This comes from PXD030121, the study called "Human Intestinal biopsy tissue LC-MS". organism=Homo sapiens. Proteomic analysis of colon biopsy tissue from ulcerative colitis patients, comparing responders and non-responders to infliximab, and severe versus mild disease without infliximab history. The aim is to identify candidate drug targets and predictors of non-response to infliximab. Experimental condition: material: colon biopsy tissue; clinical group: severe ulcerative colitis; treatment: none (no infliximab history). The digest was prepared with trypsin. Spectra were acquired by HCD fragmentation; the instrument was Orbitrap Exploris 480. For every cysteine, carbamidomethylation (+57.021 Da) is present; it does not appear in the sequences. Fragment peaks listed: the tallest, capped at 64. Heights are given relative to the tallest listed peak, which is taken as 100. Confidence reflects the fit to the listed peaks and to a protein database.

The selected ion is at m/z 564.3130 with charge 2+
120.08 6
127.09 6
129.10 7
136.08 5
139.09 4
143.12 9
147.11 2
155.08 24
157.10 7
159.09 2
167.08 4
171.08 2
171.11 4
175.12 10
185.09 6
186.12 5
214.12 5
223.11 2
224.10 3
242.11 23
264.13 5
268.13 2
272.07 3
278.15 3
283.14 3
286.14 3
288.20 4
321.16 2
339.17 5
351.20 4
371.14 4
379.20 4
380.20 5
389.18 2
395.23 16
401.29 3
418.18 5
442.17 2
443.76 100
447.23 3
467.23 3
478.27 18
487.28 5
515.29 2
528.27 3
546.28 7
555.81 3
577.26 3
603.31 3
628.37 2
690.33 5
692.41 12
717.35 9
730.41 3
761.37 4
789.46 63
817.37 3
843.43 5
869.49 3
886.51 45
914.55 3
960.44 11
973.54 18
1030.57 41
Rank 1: PGSPPQYLLR
ID confidence: confident
Modified residues: none; Molecular formula: C52H82N14O14; Monoisotopic mass: 1126.6135 Da; Precursor mass error: -1.8 ppm; Explained intensity: 73%; Bond coverage: 8 of 9; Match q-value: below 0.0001; Organism: Homo sapiens
Peaks accounted for:
120.08 6 ?
127.09 6 a2
129.10 7 ?
136.08 5 imm Y
139.09 4 ?
143.12 9 ?
147.11 2 ?
155.08 24 b2
157.10 7 SP-CO internal
159.09 2 ?
167.08 4 SP-H2O internal
171.08 2 ?
171.11 4 ?
175.12 10 y1
185.09 6 SP internal
186.12 5 ?
214.12 5 a3
223.11 2 ?
224.10 3 b3-H2O
242.11 23 b3
264.13 5 ?
268.13 2 ?
272.07 3 ?
278.15 3 ?
283.14 3 ?
286.14 3 ?
288.20 4 y2
321.16 2 b4-H2O
339.17 5 b4
351.20 4 ?
371.14 4 ?
379.20 4 ?
380.20 5 ?
389.18 2 PQY internal
395.23 16 y6^2
401.29 3 y3
418.18 5 ?
442.17 2 ?
443.76 100 y7^2
447.23 3 ?
467.23 3 ?
478.27 18 y8-H2O^2
487.28 5 y8^2
515.29 2 ?
528.27 3 ?
546.28 7 ?
555.81 3 ?
577.26 3 ?
603.31 3 ?
628.37 2 ?
690.33 5 ?
692.41 12 y5
717.35 9 ?
730.41 3 ?
761.37 4 ?
789.46 63 y6
817.37 3 ?
843.43 5 ?
869.49 3 y7-NH3
886.51 45 y7
914.55 3 ?
960.44 11 ?
973.54 18 y8
1030.57 41 y9